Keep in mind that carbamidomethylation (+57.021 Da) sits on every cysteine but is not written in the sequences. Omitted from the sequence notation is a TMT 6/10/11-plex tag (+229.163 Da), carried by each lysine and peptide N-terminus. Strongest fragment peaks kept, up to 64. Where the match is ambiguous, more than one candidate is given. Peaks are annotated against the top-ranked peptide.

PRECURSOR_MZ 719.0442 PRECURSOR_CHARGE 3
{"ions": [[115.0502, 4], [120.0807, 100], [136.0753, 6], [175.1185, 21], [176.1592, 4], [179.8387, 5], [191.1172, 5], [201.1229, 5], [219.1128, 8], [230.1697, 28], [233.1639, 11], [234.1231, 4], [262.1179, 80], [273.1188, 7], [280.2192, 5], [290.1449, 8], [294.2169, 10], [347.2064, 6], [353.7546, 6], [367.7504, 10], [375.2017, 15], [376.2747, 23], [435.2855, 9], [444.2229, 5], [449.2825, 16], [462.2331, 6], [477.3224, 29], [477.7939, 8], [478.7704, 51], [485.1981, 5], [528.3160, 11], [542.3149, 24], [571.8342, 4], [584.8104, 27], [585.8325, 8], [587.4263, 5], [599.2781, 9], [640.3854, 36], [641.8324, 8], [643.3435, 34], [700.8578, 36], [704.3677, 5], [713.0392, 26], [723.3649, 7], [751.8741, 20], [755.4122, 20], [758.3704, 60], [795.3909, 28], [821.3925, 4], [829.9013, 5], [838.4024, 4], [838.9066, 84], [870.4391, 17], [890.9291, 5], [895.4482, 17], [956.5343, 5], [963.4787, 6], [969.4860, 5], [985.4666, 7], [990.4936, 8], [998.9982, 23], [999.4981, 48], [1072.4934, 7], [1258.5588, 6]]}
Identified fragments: 376.2747 [y1]; 477.3224 [y2]; 640.3854 [y3]; 755.4122 [y4]; 870.4391 [y5]; 985.4666 [y6]; 1072.4934 [y7]; 1258.5588 [y9]; 587.4263 [b1]; 294.2169 [b1++]; 367.7504 [b2++]; 449.2825 [b3++]; 477.7939 [b4++]; 542.3149 [b5++]; 585.8325 [b6++]; 643.3435 [b7++]; 700.8578 [b8++]; 758.3704 [b9++]; 713.0392 [parent-H2O+++]; 120.0807 [imm. F]; 136.0753 [imm. Y]; 230.1697 [intact tag]
Putative IDs:
  KFYGESDDDYTK, 0.99
Mods: only the fixed ones
Elemental formula: C89[13C]12H150N17[15N]3O31
Theoretical neutral mass: 2154.1090 Da
Precursor error: +0.8 ppm
Observed mass: 2154.111 Da

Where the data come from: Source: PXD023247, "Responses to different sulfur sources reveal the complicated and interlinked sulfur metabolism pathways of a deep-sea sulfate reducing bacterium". Derived from Oceanidesulfovibrio marinus. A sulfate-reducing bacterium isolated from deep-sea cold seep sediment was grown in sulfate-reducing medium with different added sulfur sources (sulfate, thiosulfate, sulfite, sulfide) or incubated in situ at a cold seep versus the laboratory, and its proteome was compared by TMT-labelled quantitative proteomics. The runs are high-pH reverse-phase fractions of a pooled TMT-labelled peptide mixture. Sample conditions: run type: fraction series; strain: CS1; material: cells. Digest: trypsin. Fragmentation by HCD; spectra measured on Q Exactive Plus.